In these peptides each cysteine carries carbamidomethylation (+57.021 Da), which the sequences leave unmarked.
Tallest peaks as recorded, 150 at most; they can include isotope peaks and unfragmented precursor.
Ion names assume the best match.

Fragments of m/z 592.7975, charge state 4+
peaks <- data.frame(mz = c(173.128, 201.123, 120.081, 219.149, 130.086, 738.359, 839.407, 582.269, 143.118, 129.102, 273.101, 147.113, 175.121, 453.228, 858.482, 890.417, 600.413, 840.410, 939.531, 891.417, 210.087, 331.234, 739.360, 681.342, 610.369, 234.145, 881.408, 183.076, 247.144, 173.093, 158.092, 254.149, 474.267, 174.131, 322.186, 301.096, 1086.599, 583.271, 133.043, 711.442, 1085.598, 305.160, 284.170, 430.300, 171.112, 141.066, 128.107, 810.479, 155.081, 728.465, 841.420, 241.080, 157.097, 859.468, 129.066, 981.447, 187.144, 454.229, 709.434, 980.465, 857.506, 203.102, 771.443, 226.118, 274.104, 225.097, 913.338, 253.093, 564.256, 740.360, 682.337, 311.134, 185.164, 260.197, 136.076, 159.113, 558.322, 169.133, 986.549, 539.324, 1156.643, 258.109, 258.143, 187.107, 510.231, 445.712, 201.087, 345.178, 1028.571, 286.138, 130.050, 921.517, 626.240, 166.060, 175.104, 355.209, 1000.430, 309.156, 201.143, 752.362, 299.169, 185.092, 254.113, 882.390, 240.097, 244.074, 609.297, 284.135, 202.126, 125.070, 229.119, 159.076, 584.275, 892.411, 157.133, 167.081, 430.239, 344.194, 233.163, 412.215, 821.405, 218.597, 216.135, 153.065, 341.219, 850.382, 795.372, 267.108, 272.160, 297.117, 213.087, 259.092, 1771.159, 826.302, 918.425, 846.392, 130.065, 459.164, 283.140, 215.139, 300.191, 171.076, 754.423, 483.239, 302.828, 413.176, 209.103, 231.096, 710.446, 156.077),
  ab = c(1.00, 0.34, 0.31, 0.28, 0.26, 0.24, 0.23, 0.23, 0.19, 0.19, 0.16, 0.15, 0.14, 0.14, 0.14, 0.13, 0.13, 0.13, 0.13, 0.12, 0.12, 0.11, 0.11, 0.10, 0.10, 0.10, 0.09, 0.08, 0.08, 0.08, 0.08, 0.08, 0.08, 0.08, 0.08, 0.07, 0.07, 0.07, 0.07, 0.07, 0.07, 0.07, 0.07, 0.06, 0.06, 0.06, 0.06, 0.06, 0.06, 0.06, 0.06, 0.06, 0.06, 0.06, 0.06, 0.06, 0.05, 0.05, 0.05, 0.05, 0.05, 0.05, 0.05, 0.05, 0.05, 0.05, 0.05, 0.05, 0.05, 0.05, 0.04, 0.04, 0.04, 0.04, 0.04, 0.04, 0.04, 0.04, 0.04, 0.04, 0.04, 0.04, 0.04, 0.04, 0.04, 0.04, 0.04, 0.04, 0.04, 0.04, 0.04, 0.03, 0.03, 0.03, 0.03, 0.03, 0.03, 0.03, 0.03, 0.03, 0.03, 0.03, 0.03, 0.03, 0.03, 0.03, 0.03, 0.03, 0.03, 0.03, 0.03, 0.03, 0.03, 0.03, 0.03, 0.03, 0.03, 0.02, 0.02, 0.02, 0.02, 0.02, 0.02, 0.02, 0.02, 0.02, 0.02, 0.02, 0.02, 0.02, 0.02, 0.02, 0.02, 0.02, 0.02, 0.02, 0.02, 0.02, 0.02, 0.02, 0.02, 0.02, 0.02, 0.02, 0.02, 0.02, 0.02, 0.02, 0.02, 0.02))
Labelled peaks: 129.102 y1-18, 130.086 y1-17, 133.043 imm C(cam), 147.113 y1, 173.093 y3-17^2+, 173.128 a2, 174.131 a2 isotope, 201.123 b2, 202.126 b2 isotope, 216.135 y2-18, 234.145 y2, 240.097 internal-EAG-18, 258.109 internal-EAG, 258.143 internal-SGL, 286.138 internal-GLD, 299.169 internal-AGGL, 300.191 b3, 344.194 y3-18, 345.178 y3-17, 539.324 b6-18, 558.322 y5, 754.423 y7-17, 771.443 y7, 858.482 y8, 1028.571 y10, 1085.598 y11, 1086.599 y11 isotope, 1156.643 y12
ID: SLVSGLDHCNEAGGLSGRPVQSK, strong
Monoisotopic mass: 2367.1601 Da
Error: +0.3 ppm
Bond coverage: 10 of 22
Protein match: Dihydroorotate dehydrogenase (quinone) (pyrD, B4EVC3)
Residues the ladder does not order: S1-L2, S4-E11, G14-L15, G17-R18, P19-Q21

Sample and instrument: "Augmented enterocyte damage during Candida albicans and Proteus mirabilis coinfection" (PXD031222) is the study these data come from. The study covers Candida albicans and Proteus mirabilis HI4320. Recorded for this sample: strain: HI4320; medium: KBM cell culture medium; treatment: none (unconditioned medium); time: 5 h. Proteins were digested with trypsin. These spectra were measured on Q Exactive HF.